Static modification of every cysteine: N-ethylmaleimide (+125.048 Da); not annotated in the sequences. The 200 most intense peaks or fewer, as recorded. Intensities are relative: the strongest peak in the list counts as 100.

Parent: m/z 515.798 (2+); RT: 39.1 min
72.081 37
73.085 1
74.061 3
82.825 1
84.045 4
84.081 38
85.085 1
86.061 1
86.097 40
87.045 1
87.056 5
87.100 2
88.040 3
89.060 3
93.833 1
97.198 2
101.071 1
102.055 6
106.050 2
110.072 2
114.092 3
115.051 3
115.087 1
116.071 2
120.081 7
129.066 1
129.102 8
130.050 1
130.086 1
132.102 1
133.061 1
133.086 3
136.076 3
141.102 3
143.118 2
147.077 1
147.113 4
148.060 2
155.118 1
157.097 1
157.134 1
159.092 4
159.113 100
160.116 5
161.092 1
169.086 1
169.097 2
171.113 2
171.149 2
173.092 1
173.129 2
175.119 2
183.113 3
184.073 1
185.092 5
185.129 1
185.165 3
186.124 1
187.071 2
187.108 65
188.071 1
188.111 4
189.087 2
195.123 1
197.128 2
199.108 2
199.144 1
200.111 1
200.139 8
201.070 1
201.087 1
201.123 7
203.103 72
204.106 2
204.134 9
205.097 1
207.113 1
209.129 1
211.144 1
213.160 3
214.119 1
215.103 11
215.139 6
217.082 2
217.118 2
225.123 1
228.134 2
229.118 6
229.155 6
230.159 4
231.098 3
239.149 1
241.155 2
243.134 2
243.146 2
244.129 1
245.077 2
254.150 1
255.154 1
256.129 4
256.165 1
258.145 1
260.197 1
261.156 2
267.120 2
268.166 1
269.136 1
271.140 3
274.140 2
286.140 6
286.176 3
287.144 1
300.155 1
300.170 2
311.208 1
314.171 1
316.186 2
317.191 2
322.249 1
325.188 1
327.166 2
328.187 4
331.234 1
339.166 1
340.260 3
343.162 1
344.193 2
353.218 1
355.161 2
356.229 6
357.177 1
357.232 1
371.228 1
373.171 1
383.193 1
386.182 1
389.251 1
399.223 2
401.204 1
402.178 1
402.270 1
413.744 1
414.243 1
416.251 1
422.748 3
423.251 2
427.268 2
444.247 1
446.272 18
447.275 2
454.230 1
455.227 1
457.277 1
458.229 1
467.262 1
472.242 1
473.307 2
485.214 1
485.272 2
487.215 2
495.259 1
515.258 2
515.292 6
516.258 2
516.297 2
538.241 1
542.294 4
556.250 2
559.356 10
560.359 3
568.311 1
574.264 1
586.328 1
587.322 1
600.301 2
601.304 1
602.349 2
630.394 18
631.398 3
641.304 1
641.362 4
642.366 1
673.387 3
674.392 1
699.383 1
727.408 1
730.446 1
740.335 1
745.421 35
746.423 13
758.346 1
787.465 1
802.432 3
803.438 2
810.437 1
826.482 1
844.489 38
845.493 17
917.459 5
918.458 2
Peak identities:
147.11 → y1+
204.13 → y2+
446.27 → y3+
559.36 → y4+
630.39 → y5+
745.42 → y6+
844.49 → y7+
422.75 → y7++
187.11 → b2+
286.18 → b3+
401.20 → b4+
472.24 → b5+
129.10 → y1-H2O+
130.09 → y1-NH3+
186.12 → y2-H2O+
727.41 → y6-H2O+
826.48 → y7-H2O+
413.74 → y7-H2O++
169.10 → b2-H2O+
268.17 → b3-H2O+
383.19 → b4-H2O+
454.23 → b5-H2O+
810.44 → b7-NH3+
159.11 → a2+
444.25 → a5+
157.13 → AL-CO internal
171.15 → VV-CO internal
185.13 → AL internal
187.07 → DA internal
199.14 → VV internal
215.10 → VD internal
286.14 → VDA internal
300.16 → DAL internal
314.17 → VVD internal
356.23 → LK(gg) internal
399.22 → VDAL internal
427.27 → ALK(gg) internal
542.29 → DALK(gg) internal
72.08 → immonium V
84.08 → immonium K-NH3
86.10 → immonium L/I
88.04 → immonium D
73.09 → immonium V M+1
85.09 → immonium K-NH3 M+1
87.10 → immonium L/I M+1
160.12 → a2+ M+1
188.11 → b2+ M+1
287.14 → VDA internal M+1
357.23 → LK(gg) internal M+1
423.25 → y7++ M+1
447.28 → y3+ M+1
560.36 → y4+ M+1
631.40 → y5+ M+1
746.42 → y6+ M+1
845.49 → y7+ M+1
Proposed peptide: SVVDALK(gg)GK (firm)
Mods: a diglycine remnant of ubiquitin on K7 | Calculated monoisotopic mass: 1029.5819 Da | Cleavages seen: 7 of 8 | Protein match: Large ribosomal subunit protein P2 (rplp-2.1, O01504) | Residues: 41-49 | Observed mass: 1029.581 Da | Cleavage: one end was not made by the enzyme | Residues whose order the peaks leave open: S1-V2

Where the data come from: The sample material stems from Caenorhabditis elegans. Sample details: material: whole worms; genotype: wild type; time: day 5 of adulthood; extract: diGly (K-ε-GG) peptide enrichment; treatment: rpn-6 RNAi. Digestion enzyme: trypsin. Note that the data were acquired on Q Exactive HF with HCD fragmentation.